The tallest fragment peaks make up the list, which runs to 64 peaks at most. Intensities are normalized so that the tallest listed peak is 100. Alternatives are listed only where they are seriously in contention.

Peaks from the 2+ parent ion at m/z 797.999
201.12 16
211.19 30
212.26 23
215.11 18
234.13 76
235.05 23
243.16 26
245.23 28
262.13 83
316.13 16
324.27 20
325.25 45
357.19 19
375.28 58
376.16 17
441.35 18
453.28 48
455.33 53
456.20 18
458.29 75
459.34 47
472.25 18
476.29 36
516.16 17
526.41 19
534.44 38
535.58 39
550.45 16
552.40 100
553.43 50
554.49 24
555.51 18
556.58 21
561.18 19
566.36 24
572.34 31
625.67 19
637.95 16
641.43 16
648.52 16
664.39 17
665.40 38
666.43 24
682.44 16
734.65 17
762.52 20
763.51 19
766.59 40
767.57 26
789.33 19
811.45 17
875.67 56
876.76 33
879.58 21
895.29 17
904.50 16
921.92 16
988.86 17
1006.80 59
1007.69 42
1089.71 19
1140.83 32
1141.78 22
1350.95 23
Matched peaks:
y2 +IL: 245.23
y4 +PL: 455.33
y6 +KV: 682.44
y9 +PNI: 1006.80
b2 +NF: 262.13
b3 +L: 375.28
b4 +T: 476.29
b10: 1140.83
b12 +PL: 1350.95
b3-H2O: 357.19
b4-H2O: 458.29
b5-NH3: 572.34
a2: 234.13
precursor-H2O 2+: 789.33
b3 13C: 376.16
y4 13C: 456.20
y9 13C: 1007.69
b10 13C: 1141.78
Top hit: NFLTLPNIKVPLIL 99%
Molecular formula: C78H131N17O18; Calculated mass: 1593.9858 Da; Share of listed intensity explained: 37%; Cleavages seen: 7 of 13; Order not fixed by the main ion series: N1-F2, P6-I8, K9-V10, P11-L12

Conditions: The biological material was derived from Arabidopsis thaliana. Digestion protease: trypsin. Data were collected with HCD fragmentation on Orbitrap Fusion. The fragment scans are low resolution (about ±0.5 m/z).